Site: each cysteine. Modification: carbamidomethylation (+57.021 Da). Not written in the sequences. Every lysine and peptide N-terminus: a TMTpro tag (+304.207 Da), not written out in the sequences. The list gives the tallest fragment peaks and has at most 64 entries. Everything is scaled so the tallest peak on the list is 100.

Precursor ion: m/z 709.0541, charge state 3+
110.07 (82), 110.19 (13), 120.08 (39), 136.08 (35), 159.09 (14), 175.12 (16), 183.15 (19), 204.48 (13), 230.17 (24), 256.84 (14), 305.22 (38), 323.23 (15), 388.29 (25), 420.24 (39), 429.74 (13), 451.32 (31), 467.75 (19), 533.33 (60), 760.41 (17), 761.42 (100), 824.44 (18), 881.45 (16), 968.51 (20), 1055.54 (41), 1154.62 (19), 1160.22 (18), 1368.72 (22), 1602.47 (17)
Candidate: DIPMPLVSSGVEHGNLR
Probability correct: 90%
PTMs: only the fixed ones
Precursor mass error: +3.9 ppm
Explained intensity: 49%
Bonds covered: 6 of 16
Protein match: Elongator complex protein 3 (Elp3, Q9CZX0)
Observed mass: 2124.140 Da
Matched peaks:
110.07 82 imm. H
110.19 13 none
120.08 39 none
136.08 35 none
159.09 14 none
175.12 16 y1
183.15 19 none
204.48 13 none
230.17 24 none
256.84 14 none
305.22 38 tag ion
323.23 15 none
388.29 25 none
420.24 39 b1
429.74 13 none
451.32 31 none
467.75 19 none
533.33 60 b2
760.41 17 none
761.42 100 b4
824.44 18 y7
881.45 16 none
968.51 20 none
1055.54 41 y10
1154.62 19 none
1160.22 18 none
1368.72 22 none
1602.47 17 none

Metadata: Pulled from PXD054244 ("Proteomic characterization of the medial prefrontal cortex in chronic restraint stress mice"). The sample was obtained from Mus musculus. The sample: material: medial prefrontal cortex. Protease for the digest: trypsin. The mass spectrometer was Orbitrap Fusion Lumos.